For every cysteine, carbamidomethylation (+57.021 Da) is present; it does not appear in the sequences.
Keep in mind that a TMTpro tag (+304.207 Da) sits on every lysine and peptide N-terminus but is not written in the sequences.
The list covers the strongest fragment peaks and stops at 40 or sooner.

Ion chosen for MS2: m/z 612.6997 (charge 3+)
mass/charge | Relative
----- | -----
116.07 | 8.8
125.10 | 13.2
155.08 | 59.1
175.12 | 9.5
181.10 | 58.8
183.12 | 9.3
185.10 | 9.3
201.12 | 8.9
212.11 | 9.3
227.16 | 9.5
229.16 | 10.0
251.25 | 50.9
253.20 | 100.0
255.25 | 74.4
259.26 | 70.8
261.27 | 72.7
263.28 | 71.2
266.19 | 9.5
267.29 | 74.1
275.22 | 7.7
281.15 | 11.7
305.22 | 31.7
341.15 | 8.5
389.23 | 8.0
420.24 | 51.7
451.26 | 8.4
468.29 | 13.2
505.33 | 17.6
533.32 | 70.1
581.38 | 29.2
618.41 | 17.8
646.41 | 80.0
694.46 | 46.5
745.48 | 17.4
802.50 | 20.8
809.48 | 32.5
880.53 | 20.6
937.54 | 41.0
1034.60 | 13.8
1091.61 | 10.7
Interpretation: DLLVGPGADLLLT(-18.01)PR - 0.85 / other - 0.15
Modifications: dehydration on T13 | Elemental formula: C78[13C]7H143N19[15N]2O23 | Backbone bonds with an ion: 12 of 14 | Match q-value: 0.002 | Protein match: Rho guanine nucleotide exchange factor 2 (Arhgef2, G3HGA3) | Precursor neutral mass: 1835.077 Da | Residues the ladder does not order: L12-P14
Assignments: 175.12 [y1], 341.15 [int PGAD], 420.24 [b1], 451.26 [y4-NH3], 468.29 [y4], 505.33 [a2], 533.32 [b2], 581.38 [y5], 618.41 [a3], 646.41 [b3], 694.46 [y6], 745.48 [b4], 802.50 [b5], 809.48 [y7], 880.53 [y8], 937.54 [y9], 1034.60 [y10], 1091.61 [y11]

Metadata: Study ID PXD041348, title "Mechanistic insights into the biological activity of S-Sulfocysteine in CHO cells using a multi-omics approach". Source species: Cricetulus griseus. Experimental condition: run type: fraction series; strain: CHO-K1 GS; material: cells; extract: tryptic peptides, high pH reversed-phase fraction; fraction: fraction 3. Digest: trypsin. MS used: timsTOF Pro.